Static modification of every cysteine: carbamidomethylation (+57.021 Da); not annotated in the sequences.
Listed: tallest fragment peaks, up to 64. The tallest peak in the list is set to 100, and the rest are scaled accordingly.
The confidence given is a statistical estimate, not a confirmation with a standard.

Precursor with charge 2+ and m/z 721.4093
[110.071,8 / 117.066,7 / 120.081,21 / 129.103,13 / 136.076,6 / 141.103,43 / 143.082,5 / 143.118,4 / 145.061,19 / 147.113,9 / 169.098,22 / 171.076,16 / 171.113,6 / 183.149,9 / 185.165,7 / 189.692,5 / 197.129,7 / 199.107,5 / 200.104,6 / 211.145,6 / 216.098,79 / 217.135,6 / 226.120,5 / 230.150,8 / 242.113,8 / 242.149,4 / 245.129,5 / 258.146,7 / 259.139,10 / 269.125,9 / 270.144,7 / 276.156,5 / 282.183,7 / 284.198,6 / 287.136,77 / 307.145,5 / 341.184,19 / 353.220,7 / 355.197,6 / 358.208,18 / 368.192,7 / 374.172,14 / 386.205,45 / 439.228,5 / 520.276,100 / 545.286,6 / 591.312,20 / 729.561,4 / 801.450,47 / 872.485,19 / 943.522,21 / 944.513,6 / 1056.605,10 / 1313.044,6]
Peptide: SGAAVIAAPIAPFEK (0.99)
PTMs: none
Precursor mass error: +4.4 ppm
Explained intensity: 83%
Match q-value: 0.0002
Measured neutral mass: 1440.804 Da
Residues the ladder does not order: S1-G2, P9-I10, P12-F13
Peak assignments: 117.066 = a2 | 120.081 = F immonium | 129.103 = y1-H2O | 141.103 = internal AP-CO | 143.082 = internal AA | 143.118 = internal AV-CO | 145.061 = b2 | 147.113 = y1 | 169.098 = internal AP | 171.113 = internal AV | 183.149 = internal PI-CO | 200.104 = internal GAA | 211.145 = internal PI | 216.098 = b3 | 217.135 = internal PF-CO | 242.149 = internal AAV | 245.129 = internal PF | 258.146 = y2-H2O | 259.139 = a4 | 269.125 = b4-H2O | 276.156 = y2 | 282.183 = internal API | 284.198 = internal AVI | 287.136 = b4 | 353.220 = internal IAAP | 358.208 = a5 | 368.192 = b5-H2O | 374.172 = internal PFE | 386.205 = b5 | 520.276 = y4 | 591.312 = y5 | 801.450 = y7 | 872.485 = y8 | 943.522 = y9 | 1056.605 = y10

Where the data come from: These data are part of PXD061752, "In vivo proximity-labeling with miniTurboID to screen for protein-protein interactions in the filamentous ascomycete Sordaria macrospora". The sample was taken from Sordaria macrospora. Sample conditions: material: mycelium, biotin affinity-enriched proteins; medium: Biomalt maize medium. Proteins were proteolysed with trypsin. What were the spectra measured on? Q Exactive HF. Multiply charged fragments may be listed at their singly charged m/z, since the data were charge-deconvoluted.